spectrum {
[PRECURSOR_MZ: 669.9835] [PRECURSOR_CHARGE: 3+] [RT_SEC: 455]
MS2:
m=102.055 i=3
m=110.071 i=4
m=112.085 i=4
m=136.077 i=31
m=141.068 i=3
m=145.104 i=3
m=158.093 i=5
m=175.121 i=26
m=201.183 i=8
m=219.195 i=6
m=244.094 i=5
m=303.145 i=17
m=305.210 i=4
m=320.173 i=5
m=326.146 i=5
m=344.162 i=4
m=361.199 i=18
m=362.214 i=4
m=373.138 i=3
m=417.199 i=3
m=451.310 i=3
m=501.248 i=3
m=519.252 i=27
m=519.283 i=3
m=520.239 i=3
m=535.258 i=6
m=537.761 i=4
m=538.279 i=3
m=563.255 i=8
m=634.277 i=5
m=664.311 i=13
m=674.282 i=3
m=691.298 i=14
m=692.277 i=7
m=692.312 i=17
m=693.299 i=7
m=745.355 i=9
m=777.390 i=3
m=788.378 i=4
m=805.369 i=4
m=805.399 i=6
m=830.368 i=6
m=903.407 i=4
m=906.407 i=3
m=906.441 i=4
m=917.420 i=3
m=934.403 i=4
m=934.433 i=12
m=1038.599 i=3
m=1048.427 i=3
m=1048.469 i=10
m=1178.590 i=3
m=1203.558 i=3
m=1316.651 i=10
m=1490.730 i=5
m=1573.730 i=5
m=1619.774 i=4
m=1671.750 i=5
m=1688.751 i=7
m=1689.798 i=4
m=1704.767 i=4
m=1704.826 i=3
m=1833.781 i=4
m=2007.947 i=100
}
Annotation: 175.121 (y1 +R), 519.252 (y5), 634.277 (y6 +D), 691.298 (y7 +G), 537.761 (y10^2 +NLR), 1203.558 (y11 +E), 1316.651 (y12 +L), 1688.751 (y15 +NEE), 320.173 (b2 +YR), 563.255 (b4 +NE), 692.312 (b5 +E), 805.369 (b6 +L), 934.433 (b7 +E), 1048.469 (b8 +N), 745.355 (b12^2), 1704.767 (b15 +GTG), 917.420 (b16^2 +E), 158.093 (y1-NH3), 344.162 (y3-NH3), 501.248 (y5-H2O), 830.368 (y8-NH3), 1671.750 (y15-NH3), 303.145 (b2-NH3), 674.282 (b5-H2O), 535.258 (a4), 777.390 (a6), 664.311 (precursor-NH3^3), 2007.947 (precursor), 244.094 (NE internal), 373.138 (NEE internal), 102.055 (immonium E), 112.085 (immonium R-NH3), 136.077 (immonium Y)
First choice: YRNEELENLRGDGTGER (prob. 0.99)
Chemical formula: C81H130N28O32 | Calculated monoisotopic mass: 2006.9406 Da | Matched intensity: 73% | Bond coverage: 11 of 16 | Neutral mass: 2006.929 Da | Order taken from the database: Y1-R2, N3-E4, L9-R10, G13-G15

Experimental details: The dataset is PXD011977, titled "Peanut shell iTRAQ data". Sample source (organism): Arachis hypogaea. Sample conditions: run type: fraction series; material: shell; extract: high-pH reversed-phase peptide fraction; itraq channels: mixed treatment conditions. Proteins were cut into peptides with trypsin. MS/MS acquired on TripleTOF 5600.